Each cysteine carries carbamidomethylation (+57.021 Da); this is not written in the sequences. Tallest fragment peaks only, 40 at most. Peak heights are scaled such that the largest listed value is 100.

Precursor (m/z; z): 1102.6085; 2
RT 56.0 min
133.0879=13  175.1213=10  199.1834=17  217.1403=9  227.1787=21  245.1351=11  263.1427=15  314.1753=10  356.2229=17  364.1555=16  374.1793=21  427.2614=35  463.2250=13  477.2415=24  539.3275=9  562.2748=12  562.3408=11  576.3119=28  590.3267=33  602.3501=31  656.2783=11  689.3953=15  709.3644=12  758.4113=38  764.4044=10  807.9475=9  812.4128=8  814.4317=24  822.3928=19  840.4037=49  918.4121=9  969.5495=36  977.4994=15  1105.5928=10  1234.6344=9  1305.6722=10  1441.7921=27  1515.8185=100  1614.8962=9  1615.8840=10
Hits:
  LIEAYVPIAEKYPDWQLR	firm
Calculated mass: 2203.1677 Da; Error: +15.7 ppm; Backbone bonds with an ion: 12 of 17; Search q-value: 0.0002; Protein: Glycosyltransferase family 4 protein (CNY62_02900, A0A1D2KXV3); Position in protein: 225-242; Taxon: Brochothrix thermosphacta; Measured neutral mass: 2203.202 Da
Peak assignments:
133.0879=13(unassigned)  175.1213=10(y1)  199.1834=17(a2)  217.1403=9(unassigned)  227.1787=21(b2)  245.1351=11(unassigned)  263.1427=15(int YV)  314.1753=10(int IEA)  356.2229=17(b3)  364.1555=16(int EAY)  374.1793=21(unassigned)  427.2614=35(b4)  463.2250=13(int EAYV)  477.2415=24(int IEAY)  539.3275=9(int PIAEK)  562.2748=12(unassigned)  562.3408=11(unassigned)  576.3119=28(unassigned)  590.3267=33(b5)  602.3501=31(y4)  656.2783=11(unassigned)  689.3953=15(b6)  709.3644=12(unassigned)  758.4113=38(y12^2)  764.4044=10(unassigned)  807.9475=9(y13^2)  812.4128=8(unassigned)  814.4317=24(y6)  822.3928=19(unassigned)  840.4037=49(unassigned)  918.4121=9(unassigned)  969.5495=36(unassigned)  977.4994=15(y7)  1105.5928=10(y8)  1234.6344=9(y9)  1305.6722=10(y10)  1441.7921=27(unassigned)  1515.8185=100(y12)  1614.8962=9(y13)  1615.8840=10(unassigned)

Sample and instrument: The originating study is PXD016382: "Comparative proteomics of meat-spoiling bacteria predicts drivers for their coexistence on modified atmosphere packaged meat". The sample was digested using trypsin. Which instrument and fragmentation? Q Exactive HF-X and HCD.